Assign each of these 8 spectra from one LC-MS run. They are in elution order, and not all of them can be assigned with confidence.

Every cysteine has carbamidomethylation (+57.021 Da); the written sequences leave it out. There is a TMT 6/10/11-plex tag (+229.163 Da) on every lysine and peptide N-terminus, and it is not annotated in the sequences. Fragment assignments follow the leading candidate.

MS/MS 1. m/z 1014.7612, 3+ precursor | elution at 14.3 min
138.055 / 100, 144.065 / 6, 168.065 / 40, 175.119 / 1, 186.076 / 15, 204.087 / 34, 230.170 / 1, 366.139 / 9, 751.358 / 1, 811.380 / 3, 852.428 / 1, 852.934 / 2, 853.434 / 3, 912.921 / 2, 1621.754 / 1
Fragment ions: none
Assignment: unknown

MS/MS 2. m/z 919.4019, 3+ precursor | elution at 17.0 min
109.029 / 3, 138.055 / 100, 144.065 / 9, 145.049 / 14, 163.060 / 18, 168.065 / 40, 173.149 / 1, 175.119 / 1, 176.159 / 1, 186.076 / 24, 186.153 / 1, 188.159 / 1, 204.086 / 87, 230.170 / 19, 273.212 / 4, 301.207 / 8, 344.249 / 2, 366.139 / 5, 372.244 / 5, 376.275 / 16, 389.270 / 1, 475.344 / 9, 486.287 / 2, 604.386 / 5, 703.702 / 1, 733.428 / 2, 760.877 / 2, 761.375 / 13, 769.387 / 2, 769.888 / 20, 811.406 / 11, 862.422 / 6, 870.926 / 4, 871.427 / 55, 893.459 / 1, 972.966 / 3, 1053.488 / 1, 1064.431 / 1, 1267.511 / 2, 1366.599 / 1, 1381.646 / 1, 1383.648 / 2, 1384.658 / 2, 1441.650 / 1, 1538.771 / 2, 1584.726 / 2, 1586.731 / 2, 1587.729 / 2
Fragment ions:
- HexNAc fragment, 138.06
- HexNAc fragment, 144.07
- HexNAc-2H2O, 168.07
- HexNAc-H2O, 186.08
- HexNAc, 204.09
- intact tag, 230.17
- a1, 273.21
- b1, 301.21
- a2, 344.25
- HexHexNAc, 366.14
- b2, 372.24
- y1, 376.28
- y2, 475.34
- b3, 486.29
- y3, 604.39
- y4, 733.43
- Y0++, 769.89
- Y1++, 871.43
- y5, 893.46
- Y2++, 972.97
- y6, 1053.49
- b7, 1064.43
- Y0, 1538.77
Assignment: AAN(HexNAc2Hex5)CCEEVK at M+1 (0.90)
Calculated monoisotopic mass: 2754.1863 Da

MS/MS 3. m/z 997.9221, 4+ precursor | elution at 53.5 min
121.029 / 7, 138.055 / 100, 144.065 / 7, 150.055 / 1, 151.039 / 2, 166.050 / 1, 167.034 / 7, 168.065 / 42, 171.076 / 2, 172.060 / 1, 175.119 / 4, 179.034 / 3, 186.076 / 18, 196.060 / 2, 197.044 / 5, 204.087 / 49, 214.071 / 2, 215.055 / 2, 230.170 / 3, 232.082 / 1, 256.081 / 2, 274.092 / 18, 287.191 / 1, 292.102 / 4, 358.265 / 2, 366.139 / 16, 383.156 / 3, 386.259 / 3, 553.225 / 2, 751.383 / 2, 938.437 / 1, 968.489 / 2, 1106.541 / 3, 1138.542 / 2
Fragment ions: none
Assignment: no reliable match

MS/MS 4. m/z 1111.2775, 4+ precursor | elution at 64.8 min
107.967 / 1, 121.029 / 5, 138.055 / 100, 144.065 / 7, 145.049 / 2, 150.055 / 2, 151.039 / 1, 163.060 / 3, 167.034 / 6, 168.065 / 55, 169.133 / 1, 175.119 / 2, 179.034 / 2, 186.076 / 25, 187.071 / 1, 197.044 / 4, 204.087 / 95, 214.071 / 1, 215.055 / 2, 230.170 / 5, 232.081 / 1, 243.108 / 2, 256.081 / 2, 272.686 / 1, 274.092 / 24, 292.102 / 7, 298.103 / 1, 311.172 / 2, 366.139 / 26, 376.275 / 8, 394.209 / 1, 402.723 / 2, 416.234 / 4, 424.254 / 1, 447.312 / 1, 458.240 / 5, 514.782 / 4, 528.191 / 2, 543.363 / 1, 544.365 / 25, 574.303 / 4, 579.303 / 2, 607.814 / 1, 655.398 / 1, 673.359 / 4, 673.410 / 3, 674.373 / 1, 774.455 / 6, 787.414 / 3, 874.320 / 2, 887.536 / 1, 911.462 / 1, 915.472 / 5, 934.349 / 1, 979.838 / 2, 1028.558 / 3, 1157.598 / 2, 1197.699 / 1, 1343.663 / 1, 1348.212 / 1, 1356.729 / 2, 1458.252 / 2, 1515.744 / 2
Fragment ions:
- HexNAc fragment, 138.06
- HexNAc fragment, 144.07
- HexNAc-2H2O, 168.07
- HexNAc-H2O, 186.08
- int. EG, 187.07
- HexNAc, 204.09
- intact tag, 230.17
- int. NQ, 243.11
- y3++, 272.69
- int. PVN, 311.17
- HexHexNAc, 366.14
- y1, 376.28
- b2, 416.23
- int. PVNL, 424.25
- y2, 447.31
- Hex2HexNAc, 528.19
- y3, 544.37
- b4, 574.30
- y4-H2O, 655.40
- y4, 673.41
- y5, 774.46
- b6, 787.41
- y6, 887.54
- b7, 915.47
- b8, 1028.56
- b9, 1157.60
- y9, 1197.70
- b11, 1343.66
- Y0++, 1356.73
- Y1++, 1458.25
- b13, 1515.74
Assignment: ADGTVNQIEGEATPVNLTEPAK plus an N-glycan near 1728 Da; its composition is open, taking the precursor as the M+2 isotope peak (0.90)

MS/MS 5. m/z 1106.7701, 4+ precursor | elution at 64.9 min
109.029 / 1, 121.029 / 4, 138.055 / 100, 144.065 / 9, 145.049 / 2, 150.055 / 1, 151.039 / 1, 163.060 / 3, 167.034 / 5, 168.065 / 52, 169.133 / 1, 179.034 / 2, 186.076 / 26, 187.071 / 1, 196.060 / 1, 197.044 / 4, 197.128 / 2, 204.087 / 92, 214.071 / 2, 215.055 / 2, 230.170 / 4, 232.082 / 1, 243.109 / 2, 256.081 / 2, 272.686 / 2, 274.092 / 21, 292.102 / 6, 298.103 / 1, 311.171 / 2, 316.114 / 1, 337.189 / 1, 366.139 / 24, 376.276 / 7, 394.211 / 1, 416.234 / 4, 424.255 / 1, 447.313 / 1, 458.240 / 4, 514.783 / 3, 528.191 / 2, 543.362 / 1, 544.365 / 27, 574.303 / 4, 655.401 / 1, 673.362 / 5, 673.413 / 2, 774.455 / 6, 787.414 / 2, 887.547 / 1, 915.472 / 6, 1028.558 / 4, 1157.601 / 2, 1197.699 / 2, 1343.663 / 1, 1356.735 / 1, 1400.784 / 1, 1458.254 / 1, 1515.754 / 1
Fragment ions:
- HexNAc fragment, 138.06
- HexNAc fragment, 144.07
- HexNAc-2H2O, 168.07
- int. PV-CO, 169.13
- HexNAc-H2O, 186.08
- int. EG, 187.07
- int. PV, 197.13
- HexNAc, 204.09
- intact tag, 230.17
- int. NQ, 243.11
- y3++, 272.69
- NeuAc-H2O, 274.09
- NeuAc, 292.10
- int. EGE-H2O, 298.10
- int. PVN, 311.17
- int. EGE, 316.11
- HexHexNAc, 366.14
- y1, 376.28
- b2, 416.23
- int. PVNL, 424.26
- y2, 447.31
- Hex2HexNAc, 528.19
- y3, 544.37
- b4, 574.30
- y4-H2O, 655.40
- y4, 673.41
- y5, 774.46
- b6, 787.41
- y6, 887.55
- b7, 915.47
- b8, 1028.56
- b9, 1157.60
- y9, 1197.70
- b11, 1343.66
- Y0++, 1356.74
- Y1++, 1458.25
- b13, 1515.75
Assignment: ADGTVNQIEGEATPVN(HexNAc3Hex5NeuAc1)LTEPAK at M+1 (0.90)
Calculated monoisotopic mass: 4422.0360 Da

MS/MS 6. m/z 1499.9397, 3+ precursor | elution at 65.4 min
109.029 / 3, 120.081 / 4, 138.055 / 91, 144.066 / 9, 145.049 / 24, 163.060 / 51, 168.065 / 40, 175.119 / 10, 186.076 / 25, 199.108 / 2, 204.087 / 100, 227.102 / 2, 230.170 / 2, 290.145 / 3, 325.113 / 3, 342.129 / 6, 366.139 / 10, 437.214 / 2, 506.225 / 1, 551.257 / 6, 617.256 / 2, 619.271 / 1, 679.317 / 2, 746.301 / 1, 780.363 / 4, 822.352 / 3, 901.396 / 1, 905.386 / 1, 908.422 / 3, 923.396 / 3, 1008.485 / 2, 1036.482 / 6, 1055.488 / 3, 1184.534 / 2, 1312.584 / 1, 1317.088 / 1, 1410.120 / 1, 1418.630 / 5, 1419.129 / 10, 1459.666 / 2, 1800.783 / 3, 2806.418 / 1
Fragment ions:
- imm. F, 120.08
- HexNAc fragment, 138.06
- HexNAc fragment, 144.07
- HexNAc-2H2O, 168.07
- y1, 175.12
- HexNAc-H2O, 186.08
- int. PE-CO, 199.11
- HexNAc, 204.09
- int. PE, 227.10
- intact tag, 230.17
- y2, 290.15
- int. PED, 342.13
- HexHexNAc, 366.14
- y3, 437.21
- int. EFQT, 506.23
- y4, 551.26
- int. PEDFQ, 617.26
- b3, 619.27
- y5, 679.32
- int. PEDFQE, 746.30
- y6, 780.36
- y7, 908.42
- y8, 1055.49
- y9, 1184.53
- y10, 1312.58
- Y0++, 1317.09
- Y1++, 1418.63
- Y1++ 13C, 1419.13
- y11, 1459.67
- y14, 1800.78
Assignment: CN(HexNAc2Hex9)DTIPEDFQEFQTQNFDR (0.90)
Calculated monoisotopic mass: 4496.8044 Da

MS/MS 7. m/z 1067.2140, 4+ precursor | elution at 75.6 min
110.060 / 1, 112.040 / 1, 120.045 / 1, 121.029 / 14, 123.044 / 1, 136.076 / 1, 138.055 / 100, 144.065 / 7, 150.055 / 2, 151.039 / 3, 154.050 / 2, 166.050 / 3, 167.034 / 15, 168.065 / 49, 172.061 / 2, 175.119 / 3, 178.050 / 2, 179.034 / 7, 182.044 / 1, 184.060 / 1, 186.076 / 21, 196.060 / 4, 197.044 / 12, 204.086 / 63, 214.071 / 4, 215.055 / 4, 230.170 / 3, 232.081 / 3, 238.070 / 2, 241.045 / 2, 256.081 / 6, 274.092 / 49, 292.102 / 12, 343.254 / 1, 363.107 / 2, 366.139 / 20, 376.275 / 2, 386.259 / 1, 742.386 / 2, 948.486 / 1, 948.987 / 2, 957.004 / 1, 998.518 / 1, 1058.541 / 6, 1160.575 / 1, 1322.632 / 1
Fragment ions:
- imm. Y, 136.08
- HexNAc fragment, 138.06
- HexNAc fragment, 144.07
- HexNAc-2H2O, 168.07
- y1, 175.12
- HexNAc-H2O, 186.08
- HexNAc, 204.09
- intact tag, 230.17
- b1, 343.25
- HexHexNAc, 366.14
- y5, 742.39
- Y0++, 957.00
- Y1++, 1058.54
Assignment: LANLTQGEDQYYLR carrying about 2353 Da of N-glycan of unsettled composition (0.90)

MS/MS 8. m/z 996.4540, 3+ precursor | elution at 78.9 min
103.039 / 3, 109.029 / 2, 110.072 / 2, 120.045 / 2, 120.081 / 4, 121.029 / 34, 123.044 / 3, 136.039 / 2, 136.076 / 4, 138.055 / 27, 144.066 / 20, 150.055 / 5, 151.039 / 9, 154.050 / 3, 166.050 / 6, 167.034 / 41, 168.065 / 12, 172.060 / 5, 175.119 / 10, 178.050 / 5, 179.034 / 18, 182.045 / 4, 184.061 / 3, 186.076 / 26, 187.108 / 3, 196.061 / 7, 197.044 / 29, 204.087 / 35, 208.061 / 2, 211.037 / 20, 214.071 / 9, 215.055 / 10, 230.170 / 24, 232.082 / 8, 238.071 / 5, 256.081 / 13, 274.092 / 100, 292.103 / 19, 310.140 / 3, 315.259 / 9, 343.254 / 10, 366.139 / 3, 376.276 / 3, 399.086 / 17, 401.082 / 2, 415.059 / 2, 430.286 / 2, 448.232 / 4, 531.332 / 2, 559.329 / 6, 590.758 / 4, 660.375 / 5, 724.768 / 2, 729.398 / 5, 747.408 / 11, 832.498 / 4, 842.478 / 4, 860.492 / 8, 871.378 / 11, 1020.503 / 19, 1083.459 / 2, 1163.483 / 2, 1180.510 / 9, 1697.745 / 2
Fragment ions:
- imm. Y, 136.08
- HexNAc fragment, 138.06
- HexNAc fragment, 144.07
- HexNAc-2H2O, 168.07
- y1, 175.12
- HexNAc-H2O, 186.08
- HexNAc, 204.09
- intact tag, 230.17
- NeuAc-H2O, 274.09
- NeuAc, 292.10
- int. PPD, 310.14
- a1, 315.26
- b1, 343.25
- HexHexNAc, 366.14
- b2, 430.29
- y3, 448.23
- a3, 531.33
- b3, 559.33
- y9++, 590.76
- b4, 660.38
- b5-H2O, 729.40
- b5, 747.41
- a6, 832.50
- b6-H2O, 842.48
- b6, 860.49
- y6, 871.38
- Y0++, 1020.50
- y8, 1083.46
- y9-NH3, 1163.48
- y9, 1180.51
- y14, 1697.75
Assignment: ISETSLPPDMYECLR and O-linked sugar of composition HexNAc1Hex1NeuAc2 (+947.323 Da), position not fixed by the fragments (0.90)

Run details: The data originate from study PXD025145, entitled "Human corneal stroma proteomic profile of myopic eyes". The material is from Homo sapiens. Conditions of this sample: run type: fraction series; material: corneal stroma tissue (surgical lenticule); clinical group: myopia; tmt channels: low myopia (3 pools) and high myopia (3 pools); fraction: fraction 2. Digestion of the proteins employed trypsin. Instrument and fragmentation method: Q Exactive, HCD.